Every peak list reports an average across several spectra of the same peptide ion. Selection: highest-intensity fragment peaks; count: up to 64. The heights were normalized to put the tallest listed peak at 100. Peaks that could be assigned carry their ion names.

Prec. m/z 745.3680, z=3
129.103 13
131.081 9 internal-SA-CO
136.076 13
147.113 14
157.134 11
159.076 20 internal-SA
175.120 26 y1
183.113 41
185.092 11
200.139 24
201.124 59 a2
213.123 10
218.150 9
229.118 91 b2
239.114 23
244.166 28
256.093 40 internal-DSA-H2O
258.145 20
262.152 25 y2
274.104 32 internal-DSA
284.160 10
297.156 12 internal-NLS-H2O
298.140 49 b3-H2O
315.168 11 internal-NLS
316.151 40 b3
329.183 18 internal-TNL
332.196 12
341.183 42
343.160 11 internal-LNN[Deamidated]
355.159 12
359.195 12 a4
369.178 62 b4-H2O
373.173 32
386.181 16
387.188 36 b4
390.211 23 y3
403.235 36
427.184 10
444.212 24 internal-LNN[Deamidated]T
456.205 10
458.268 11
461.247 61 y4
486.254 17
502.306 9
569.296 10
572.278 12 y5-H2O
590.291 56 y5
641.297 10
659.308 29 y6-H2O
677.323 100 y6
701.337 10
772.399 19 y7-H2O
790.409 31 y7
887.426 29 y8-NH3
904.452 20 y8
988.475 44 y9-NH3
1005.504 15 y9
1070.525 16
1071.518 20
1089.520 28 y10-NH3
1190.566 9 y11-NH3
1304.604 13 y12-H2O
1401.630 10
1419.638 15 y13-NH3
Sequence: LDSAIANLNN[Deamidated]TTTNLSEAQSR
Conf.: toss-up, 45%
Alternatives: LDSAIANLN[Deamidated]NTTTNLSEAQSR [long shot, 35%]; LDSAIAN[Deamidated]LNNTTTNLSEAQSR [long shot, 20%]

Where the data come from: This sample is of Escherichia coli origin. Ion dissociation was performed by HCD.